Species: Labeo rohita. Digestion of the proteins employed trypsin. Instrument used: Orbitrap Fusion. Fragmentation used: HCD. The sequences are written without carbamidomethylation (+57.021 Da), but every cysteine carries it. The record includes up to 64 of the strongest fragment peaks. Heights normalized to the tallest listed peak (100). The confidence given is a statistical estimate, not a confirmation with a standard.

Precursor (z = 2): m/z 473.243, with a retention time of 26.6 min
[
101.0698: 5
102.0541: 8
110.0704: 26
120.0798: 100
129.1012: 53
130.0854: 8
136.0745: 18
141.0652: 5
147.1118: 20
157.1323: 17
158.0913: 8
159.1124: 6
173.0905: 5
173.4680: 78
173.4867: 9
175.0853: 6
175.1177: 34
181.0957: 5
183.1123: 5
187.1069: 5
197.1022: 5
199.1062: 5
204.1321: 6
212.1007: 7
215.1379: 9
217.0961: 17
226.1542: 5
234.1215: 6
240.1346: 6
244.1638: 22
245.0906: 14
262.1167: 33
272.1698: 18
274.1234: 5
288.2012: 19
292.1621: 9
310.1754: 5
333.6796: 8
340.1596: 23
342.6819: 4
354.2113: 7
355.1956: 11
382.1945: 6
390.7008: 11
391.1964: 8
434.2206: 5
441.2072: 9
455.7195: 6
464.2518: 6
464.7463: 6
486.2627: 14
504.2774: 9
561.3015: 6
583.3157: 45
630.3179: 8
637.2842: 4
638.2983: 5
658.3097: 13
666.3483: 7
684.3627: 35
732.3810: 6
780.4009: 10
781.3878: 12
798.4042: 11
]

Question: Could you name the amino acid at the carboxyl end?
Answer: Lysine (K)

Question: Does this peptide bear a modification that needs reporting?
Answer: Modifications to report: none.

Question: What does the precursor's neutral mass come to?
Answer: Subtract 1.00728 from the m/z and multiply the result by 2: 944.471 Da.

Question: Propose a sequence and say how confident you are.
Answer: FNTPNQPK [0.99]

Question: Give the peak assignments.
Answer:
120.0798: imm. F
129.1012: y1-H2O
583.3157: y5
684.3627: y6
262.1167: b2
340.1596: int(PNQ)
244.1638: y2
147.1118: y1
245.0906: b2-NH3
486.2627: y4
798.4042: y7
390.7008: y7-H2O++
355.1956: y3-NH3
780.4009: y7-H2O
441.2072: int(TPNQ)
292.1621: y5++
130.0854: y1-NH3
391.1964: y7-NH3++
333.6796: y6-H2O++
212.1007: int(PN)
666.3483: y6-H2O
354.2113: y3-H2O
234.1215: a2
199.1062: int(TP)
226.1542: y2-H2O
101.0698: imm. Q
181.0957: int(TP-H2O)
342.6819: y6++

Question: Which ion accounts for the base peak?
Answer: The peak at m/z 120.0798 is assigned to imm. F, which represents the immonium ion of phenylalanine.

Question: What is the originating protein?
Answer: Obg-like ATPase 1 (H4Q32_011822, A0ABQ8MKD1), residues 331 to 338.

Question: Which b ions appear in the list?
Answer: b2.

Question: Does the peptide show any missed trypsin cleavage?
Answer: None present.